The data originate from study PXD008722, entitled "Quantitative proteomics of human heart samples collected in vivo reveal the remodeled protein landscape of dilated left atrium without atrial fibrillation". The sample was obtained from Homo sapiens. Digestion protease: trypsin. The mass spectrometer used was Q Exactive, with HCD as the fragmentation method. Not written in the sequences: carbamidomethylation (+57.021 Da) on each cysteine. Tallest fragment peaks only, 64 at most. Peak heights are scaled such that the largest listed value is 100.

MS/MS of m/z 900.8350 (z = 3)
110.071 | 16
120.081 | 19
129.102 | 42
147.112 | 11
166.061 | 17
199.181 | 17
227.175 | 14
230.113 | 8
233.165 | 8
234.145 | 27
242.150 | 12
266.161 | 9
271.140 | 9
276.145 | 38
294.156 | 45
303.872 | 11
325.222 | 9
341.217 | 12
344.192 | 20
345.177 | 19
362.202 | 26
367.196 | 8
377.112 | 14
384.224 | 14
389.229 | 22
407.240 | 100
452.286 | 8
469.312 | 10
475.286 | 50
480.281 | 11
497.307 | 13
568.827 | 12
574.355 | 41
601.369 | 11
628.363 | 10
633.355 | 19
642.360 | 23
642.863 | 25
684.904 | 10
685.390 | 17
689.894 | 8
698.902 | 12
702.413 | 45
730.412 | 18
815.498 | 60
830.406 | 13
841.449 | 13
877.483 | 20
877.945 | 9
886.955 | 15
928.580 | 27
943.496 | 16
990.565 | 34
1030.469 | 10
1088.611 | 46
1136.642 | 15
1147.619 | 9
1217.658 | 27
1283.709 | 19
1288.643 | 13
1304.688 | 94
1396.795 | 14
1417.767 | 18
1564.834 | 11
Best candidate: [+27.9949]-HKIPVKYLEFISECIIQVLQSK (prob. 80%)
Measured neutral mass: 2699.483 Da
Fragment matches:
- 147.112: y1
- 234.145: y2
- 362.202: y3
- 475.286: y4
- 574.355: y5
- 702.413: y6
- 815.498: y7
- 928.580: y8
- 1088.611: y9
- 1217.658: y10
- 1304.688: y11
- 1417.767: y12
- 1564.834: y13
- 1147.619: y19(2+)
- 166.061: b1
- 294.156: b2
- 407.240: b3
- 1136.642: b9
- 568.827: b9(2+)
- 1283.709: b10
- 642.360: b10(2+)
- 1396.795: b11
- 698.902: b11(2+)
- 886.955: b14(2+)
- 943.496: b15(2+)
- 129.102: y1-18
- 344.192: y3-18
- 345.177: y3-17
- 685.390: y6-17
- 276.145: b2-18
- 389.229: b3-18
- 877.483: b7-17
- 633.355: b10-18(2+)
- 689.894: b11-18(2+)
- 877.945: b14-18(2+)
- 266.161: a2
- 199.181: int. II-28
- 227.175: int. II
- 242.150: int. IQ
- 325.222: int. PVK
- 341.217: int. IQV
- 377.112: int. SEC
- 601.369: int. PVKYL
- 730.412: int. PVKYLE
- 110.071: immonium H
- 120.081: immonium F
- 642.863: b10(2+) iso1